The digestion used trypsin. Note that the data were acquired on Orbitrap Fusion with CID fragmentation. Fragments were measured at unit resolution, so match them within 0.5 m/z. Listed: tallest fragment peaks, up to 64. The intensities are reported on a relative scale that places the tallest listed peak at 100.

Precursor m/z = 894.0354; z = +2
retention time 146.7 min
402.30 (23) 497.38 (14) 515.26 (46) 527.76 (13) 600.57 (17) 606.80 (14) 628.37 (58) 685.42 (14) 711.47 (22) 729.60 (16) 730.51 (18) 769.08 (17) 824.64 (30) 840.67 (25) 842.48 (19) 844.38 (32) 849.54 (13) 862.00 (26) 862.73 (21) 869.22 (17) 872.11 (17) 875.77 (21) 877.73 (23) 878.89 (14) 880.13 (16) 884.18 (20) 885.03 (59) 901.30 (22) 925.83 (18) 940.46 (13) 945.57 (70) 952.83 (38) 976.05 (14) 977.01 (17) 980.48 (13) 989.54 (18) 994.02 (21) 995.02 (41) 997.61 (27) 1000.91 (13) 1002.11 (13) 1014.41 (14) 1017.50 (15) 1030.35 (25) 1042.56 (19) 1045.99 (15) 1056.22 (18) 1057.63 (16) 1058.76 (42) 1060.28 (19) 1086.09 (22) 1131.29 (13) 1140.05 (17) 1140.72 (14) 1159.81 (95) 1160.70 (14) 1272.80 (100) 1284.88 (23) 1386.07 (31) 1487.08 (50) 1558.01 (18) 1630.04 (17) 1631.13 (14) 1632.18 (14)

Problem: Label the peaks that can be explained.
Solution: 402.30: b2, 497.38: b3-H2O, 515.26: b3, 600.57: a4, 628.37: b4, 711.47: b5-H2O, 729.60: b5, 730.51: y7, 824.64: b6-H2O, 842.48: b6, 844.38: y8, 885.03: prec-H2O++, 945.57: y9, 1057.63: b8, 1058.76: y10, 1159.81: y11, 1160.70: y11 iso1, 1272.80: y12, 1284.88: b10, 1386.07: y13, 1487.08: y14

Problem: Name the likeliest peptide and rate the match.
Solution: [TMT6plex]-ATLITITNNIGSIAR - 0.99

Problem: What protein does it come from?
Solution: Pantothenate kinase 2, mitochondrial (PANK2, Q9BZ23), residues 492 to 506.

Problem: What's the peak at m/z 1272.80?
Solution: The ion at m/z 1272.80 is y12, corresponding to the last 12 residues (ITITNNIGSIAR), charge 1+.

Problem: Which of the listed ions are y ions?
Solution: y7, y8, y9, y10, y11, y12, y13 and y14.